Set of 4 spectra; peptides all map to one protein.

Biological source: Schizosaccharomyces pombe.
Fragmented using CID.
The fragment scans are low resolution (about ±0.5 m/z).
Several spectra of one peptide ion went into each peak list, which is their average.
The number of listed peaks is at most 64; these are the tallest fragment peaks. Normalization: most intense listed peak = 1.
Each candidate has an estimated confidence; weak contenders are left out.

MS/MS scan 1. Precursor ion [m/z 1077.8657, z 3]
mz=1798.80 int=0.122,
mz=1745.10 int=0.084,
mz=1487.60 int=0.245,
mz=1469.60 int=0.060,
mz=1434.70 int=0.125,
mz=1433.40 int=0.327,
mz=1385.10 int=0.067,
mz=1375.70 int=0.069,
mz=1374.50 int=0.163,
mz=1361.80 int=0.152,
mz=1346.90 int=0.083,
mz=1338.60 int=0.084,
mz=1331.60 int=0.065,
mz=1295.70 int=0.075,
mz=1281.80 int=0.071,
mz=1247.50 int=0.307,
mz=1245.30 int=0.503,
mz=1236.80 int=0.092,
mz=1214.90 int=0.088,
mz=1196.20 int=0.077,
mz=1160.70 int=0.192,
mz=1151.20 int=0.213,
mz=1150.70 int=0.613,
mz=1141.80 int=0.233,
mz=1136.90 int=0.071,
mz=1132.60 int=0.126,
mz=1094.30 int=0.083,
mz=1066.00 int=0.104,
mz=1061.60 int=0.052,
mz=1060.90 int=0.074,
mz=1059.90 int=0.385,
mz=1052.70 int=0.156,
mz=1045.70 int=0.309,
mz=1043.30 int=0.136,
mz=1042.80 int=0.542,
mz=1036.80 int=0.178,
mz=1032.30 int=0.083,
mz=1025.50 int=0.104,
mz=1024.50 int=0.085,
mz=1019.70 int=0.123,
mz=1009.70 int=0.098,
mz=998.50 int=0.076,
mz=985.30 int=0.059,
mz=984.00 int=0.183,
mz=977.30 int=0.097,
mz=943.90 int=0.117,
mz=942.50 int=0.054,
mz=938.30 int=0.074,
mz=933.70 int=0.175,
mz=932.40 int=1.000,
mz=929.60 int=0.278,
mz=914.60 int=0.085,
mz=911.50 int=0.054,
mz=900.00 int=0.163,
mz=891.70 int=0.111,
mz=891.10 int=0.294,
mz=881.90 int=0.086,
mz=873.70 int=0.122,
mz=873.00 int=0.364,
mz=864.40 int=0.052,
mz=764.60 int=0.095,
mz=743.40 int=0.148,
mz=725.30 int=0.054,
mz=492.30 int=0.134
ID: LLEAQSTPADTSC(cam)LPTLSVSDIPETIDETK [0.99]
Interpreted peaks: 492.30: y(4), 932.40: y(8), 1045.70: y(9), 1160.70: y(10), 1247.50: y(11), 1433.40: y(13), 873.00: y(16)²⁺, 929.60: y(17)²⁺, 1009.70: y(18)²⁺, 1245.30: y(23)²⁺, 1295.70: y(24)²⁺, 743.40: b(7), 911.50: b(9), 1374.50: b(13), 1487.60: b(14), 1798.80: b(17), 900.00: b(17)²⁺, 943.90: b(18)²⁺, 1036.80: b(20)²⁺, 1094.30: b(21)²⁺, 1150.70: b(22)²⁺, 725.30: b(7)-H2O, 1469.60: b(14)-H2O, 891.10: b(17)-H2O²⁺, 984.00: b(19)-H2O²⁺, 1141.80: b(22)-H2O²⁺, 1361.80: b(26)-H2O²⁺, 998.50: a(10), 1375.70: b(13) iso1

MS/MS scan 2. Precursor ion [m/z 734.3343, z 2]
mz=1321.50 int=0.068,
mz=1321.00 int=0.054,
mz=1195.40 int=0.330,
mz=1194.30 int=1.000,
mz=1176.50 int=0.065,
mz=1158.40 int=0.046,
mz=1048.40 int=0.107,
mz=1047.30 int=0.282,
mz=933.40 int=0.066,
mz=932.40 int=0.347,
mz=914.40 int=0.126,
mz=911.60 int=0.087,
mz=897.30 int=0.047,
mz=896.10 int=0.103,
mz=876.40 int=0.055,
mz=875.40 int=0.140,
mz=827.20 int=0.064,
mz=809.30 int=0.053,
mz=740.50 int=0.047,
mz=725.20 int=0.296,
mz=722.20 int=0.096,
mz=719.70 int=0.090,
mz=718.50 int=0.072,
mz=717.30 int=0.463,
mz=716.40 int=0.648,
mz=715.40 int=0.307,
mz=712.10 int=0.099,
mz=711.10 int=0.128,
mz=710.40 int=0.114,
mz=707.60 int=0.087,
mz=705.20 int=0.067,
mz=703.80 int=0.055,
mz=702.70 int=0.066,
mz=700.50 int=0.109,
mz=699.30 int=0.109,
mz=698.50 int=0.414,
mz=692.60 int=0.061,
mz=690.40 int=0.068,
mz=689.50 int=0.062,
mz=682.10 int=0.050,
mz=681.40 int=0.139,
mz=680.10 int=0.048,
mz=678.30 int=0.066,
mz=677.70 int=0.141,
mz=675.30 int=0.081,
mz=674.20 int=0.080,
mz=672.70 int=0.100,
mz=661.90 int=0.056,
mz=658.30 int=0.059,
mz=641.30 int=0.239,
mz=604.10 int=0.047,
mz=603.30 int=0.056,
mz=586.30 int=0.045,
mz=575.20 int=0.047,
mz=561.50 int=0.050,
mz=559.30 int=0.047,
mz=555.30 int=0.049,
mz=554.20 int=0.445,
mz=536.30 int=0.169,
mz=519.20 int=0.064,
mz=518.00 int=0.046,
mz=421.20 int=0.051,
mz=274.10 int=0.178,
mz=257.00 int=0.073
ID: LC(cam)FDGFSSPFYK [0.99]
Interpreted peaks: 554.20: y(4), 641.30: y(5), 875.40: y(7), 932.40: y(8), 1047.30: y(9), 1194.30: y(10), 677.70: y(11)²⁺, 274.10: b(2), 421.20: b(3), 827.20: b(7), 914.40: b(8), 1158.40: b(10), 1321.50: b(11), 710.40: y(6)-H2O, 1176.50: y(10)-H2O, 575.20: b(5)-H2O, 722.20: b(6)-H2O, 809.30: b(7)-H2O, 536.30: b(4) or y(4)-H2O, 725.20: precursor-H2O²⁺, 555.30: y(4) iso1, 876.40: y(7) iso1, 933.40: y(8) iso1, 1048.40: y(9) iso1, 1195.40: y(10) iso1

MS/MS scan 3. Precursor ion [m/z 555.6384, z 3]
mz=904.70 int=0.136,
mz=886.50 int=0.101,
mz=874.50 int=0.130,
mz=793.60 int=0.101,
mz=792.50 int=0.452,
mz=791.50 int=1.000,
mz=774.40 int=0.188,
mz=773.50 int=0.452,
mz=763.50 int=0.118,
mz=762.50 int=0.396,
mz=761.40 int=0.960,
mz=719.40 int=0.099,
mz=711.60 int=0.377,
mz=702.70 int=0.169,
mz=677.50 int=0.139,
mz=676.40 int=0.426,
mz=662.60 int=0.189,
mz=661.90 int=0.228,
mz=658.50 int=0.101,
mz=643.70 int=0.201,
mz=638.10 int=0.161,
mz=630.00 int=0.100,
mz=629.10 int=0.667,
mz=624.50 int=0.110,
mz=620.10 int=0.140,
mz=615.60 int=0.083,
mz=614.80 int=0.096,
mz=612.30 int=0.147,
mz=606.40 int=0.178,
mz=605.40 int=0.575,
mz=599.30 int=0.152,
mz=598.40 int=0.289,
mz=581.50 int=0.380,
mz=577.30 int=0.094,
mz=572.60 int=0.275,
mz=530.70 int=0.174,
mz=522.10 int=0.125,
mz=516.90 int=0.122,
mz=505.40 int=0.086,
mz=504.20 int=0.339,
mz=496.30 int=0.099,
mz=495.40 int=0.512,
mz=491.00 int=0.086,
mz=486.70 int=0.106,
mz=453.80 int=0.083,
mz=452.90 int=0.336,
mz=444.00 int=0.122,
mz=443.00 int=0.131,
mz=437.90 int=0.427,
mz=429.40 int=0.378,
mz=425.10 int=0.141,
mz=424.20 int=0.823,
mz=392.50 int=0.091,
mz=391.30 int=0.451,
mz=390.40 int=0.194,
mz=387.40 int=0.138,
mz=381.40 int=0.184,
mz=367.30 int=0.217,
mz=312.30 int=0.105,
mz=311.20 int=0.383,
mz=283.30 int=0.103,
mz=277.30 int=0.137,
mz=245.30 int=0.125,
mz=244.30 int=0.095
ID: NLRDVYLDATLFPK [0.99]
Interpreted peaks: 244.30: y(2), 391.30: y(3), 504.20: y(4), 605.40: y(5), 676.40: y(6), 791.50: y(7), 452.90: y(8)²⁺, 719.40: y(12)²⁺, 598.40: b(5), 761.40: b(6), 381.40: b(6)²⁺, 874.50: b(7), 437.90: b(7)²⁺, 495.40: b(8)²⁺, 581.50: b(10)²⁺, 638.10: b(11)²⁺, 711.60: b(12)²⁺, 505.40: y(4) iso1, 599.30: b(5) iso1, 606.40: y(5) iso1, 677.50: y(6) iso1, 762.50: b(6) iso1, 792.50: y(7) iso1

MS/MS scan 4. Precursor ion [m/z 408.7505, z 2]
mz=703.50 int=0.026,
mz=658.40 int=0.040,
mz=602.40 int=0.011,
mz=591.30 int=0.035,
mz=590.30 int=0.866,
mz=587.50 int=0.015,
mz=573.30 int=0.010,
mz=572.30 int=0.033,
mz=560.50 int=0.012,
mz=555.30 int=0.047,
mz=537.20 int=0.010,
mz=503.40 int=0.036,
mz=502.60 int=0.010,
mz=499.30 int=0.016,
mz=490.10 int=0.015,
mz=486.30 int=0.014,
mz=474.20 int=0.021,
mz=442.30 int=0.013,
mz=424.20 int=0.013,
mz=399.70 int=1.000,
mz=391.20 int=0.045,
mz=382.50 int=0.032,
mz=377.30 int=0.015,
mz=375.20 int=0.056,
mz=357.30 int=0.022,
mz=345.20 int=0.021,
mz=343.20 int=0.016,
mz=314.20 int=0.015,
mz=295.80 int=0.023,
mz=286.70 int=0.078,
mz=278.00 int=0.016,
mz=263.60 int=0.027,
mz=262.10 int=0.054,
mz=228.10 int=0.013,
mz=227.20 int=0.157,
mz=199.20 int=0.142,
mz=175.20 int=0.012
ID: LLSQLSR [0.99]
Interpreted peaks: 262.10: y(2), 375.20: y(3), 503.40: y(4), 590.30: y(5), 295.80: y(5)²⁺, 703.50: y(6), 227.20: b(2), 442.30: b(4), 555.30: b(5), 357.30: y(3)-H2O, 572.30: y(5)-H2O, 199.20: a(2), 399.70: precursor-H2O²⁺, 591.30: y(5) iso1

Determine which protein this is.
Presequence protease, mitochondrial (cym1, O42908).

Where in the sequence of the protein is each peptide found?
NLRDVYLDATLFPK (145-158), LCFDGFSSPFYK (337-348), LLEAQSTPADTSCLPTLSVSDIPETIDETK (528-557), LLSQLSR (730-736).

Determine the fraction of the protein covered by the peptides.
6% of the protein: 63 of 992 residues.